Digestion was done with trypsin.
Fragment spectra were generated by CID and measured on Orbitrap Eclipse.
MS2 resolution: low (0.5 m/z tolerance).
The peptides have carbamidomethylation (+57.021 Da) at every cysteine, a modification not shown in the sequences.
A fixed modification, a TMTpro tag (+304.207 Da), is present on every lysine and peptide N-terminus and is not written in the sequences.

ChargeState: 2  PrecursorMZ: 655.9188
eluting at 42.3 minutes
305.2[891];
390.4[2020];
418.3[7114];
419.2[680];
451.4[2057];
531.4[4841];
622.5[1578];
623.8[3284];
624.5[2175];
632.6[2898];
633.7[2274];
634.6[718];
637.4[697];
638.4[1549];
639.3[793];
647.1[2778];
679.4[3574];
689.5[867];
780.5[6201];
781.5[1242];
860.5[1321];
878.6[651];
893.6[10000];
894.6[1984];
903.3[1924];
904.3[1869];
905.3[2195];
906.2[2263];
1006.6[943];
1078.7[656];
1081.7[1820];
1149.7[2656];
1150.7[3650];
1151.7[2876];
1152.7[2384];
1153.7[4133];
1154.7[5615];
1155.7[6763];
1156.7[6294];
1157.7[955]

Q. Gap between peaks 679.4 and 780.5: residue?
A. The separation is 101.1, consistent with threonine (T) at residue mass 101.0.

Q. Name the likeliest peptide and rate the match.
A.
* IITGGNK | confident

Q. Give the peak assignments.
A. 893.6: y6; 418.3: b1; 780.5: y5; 531.4: b2; 679.4: y4; 632.6: b3; 647.1: precursor-H2O^2; 451.4: y1; 390.4: a1; 894.6: y6 isotope; 622.5: y3; 860.5: b6; 781.5: y5 isotope; 689.5: b4; 419.2: b1 isotope